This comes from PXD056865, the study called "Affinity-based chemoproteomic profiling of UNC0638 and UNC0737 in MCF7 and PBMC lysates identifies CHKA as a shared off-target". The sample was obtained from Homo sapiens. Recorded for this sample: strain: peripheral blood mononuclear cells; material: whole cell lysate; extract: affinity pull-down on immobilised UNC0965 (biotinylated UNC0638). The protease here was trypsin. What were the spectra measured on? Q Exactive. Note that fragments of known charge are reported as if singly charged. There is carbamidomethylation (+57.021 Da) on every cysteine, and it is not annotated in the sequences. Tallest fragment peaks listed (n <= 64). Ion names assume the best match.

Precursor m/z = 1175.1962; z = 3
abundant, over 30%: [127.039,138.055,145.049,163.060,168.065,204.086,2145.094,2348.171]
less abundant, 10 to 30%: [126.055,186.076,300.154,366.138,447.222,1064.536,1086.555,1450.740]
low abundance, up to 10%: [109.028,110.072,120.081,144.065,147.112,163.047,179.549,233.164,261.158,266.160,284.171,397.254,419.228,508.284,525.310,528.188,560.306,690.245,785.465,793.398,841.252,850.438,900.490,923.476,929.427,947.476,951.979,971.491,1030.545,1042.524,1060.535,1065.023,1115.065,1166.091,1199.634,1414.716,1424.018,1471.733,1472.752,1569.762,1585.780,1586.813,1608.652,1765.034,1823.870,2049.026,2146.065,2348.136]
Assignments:
110.072 → imm(H)
120.081 → imm(F)
138.055 → oxonium HexNAc fragment
144.065 → oxonium HexNAc fragment
147.112 → y1
168.065 → oxonium HexNAc-2H2O
186.076 → oxonium HexNAc-H2O
204.086 → oxonium HexNAc
233.164 → int. IF-CO
261.158 → int. IF
266.160 → y2-H2O
284.171 → y2
300.154 → b3
366.138 → oxonium HexHexNAc
397.254 → y3
419.228 → a4
447.222 → b4
508.284 → y4-NH3
525.310 → y4
528.188 → oxonium Hex2HexNAc
560.306 → b5
785.465 → y6
793.398 → y14^2
900.490 → y7
923.476 → y16^2
929.427 → b9-NH3
971.491 → y17-NH3^2
1042.524 → b10-NH3
1086.555 → y9
1199.634 → y10
1414.716 → y12
1471.733 → y13
1585.780 → y14
2145.094 → Y0
2348.171 → Y1
Call: ADIFIN(HexNAc2Hex6)GSQLGEDFIQLHK
Estimated confidence: high
Modified residues: an N-glycan of composition HexNAc2Hex6 on N6
Formula: C149H235N27O70
Theoretical neutral mass: 3522.5659 Da
Explained intensity: 68%
Bond coverage: 13 of 18
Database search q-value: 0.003
Source protein: Heparanase (HPSE, Q9Y251)
Position in protein: 233-251
Residues the ladder does not order: A1-I3, S8-Q9, G11-E12, F14-I15